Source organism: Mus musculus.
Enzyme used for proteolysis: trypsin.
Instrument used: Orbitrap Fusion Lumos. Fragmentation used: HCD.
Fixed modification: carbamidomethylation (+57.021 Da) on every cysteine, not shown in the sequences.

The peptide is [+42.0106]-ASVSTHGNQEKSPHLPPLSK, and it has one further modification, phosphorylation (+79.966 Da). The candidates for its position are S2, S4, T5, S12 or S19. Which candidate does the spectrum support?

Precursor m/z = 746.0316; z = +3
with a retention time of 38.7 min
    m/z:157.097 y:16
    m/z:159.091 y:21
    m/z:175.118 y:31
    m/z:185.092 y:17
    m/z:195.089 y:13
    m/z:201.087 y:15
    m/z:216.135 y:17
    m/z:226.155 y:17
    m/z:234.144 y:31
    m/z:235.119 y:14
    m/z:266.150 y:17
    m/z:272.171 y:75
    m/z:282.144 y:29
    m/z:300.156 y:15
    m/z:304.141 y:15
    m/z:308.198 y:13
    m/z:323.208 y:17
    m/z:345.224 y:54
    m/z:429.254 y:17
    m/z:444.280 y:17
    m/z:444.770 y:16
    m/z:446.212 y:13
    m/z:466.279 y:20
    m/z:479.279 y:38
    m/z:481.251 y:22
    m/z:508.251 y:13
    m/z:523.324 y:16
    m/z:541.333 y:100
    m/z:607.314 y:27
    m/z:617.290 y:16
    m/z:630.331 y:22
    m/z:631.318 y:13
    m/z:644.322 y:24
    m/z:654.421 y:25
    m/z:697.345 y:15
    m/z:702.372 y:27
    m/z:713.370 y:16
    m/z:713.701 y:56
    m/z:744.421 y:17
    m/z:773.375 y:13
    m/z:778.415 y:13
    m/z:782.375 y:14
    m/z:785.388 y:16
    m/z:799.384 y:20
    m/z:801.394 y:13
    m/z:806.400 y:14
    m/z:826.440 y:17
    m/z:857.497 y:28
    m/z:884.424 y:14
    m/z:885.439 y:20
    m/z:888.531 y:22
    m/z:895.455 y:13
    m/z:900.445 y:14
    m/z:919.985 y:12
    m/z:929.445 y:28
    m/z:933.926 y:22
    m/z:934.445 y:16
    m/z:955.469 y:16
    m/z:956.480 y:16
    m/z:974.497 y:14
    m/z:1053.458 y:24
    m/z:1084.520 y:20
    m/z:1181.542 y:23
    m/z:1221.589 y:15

y14 2+ at 806.400, b10 at 1053.458 and b11 at 1181.542: consistent with S12, not with T5. With the modification on S12 there is a fit to y2 at 234.144, y5 at 541.333 and y6 at 654.421; with it on S19 there is not. Supporting ion data: y14 2+ at 806.400, b10 at 1053.458 and b11 at 1181.542. Fit: S12, not S4. S12 is the modified position, so the peptide reads [+42.0106]-ASVSTHGNQEKS[+79.9663]PHLPPLSK.

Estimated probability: 0.99
Fragment ions:
* 541.33 = y5
* 479.28 = y9-H3PO4 2+
* 234.14 = y2
* 282.14 = b3-H2O
* 654.42 = y6
* 1053.46 = b10
* 1181.54 = b11
* 888.53 = y8
* 799.38 = b15-H3PO4 2+
* 216.14 = y2-H2O
* 444.28 = y4
* 444.77 = y8 2+
* 523.32 = y5-H2O
* 713.37 = p-H3PO4 3+
* 304.14 = b6-H2O 2+
* 300.16 = b3
* 201.09 = b2
* 806.40 = y14 2+
* 308.20 = internal LPP
* 919.99 = y17-H3PO4 2+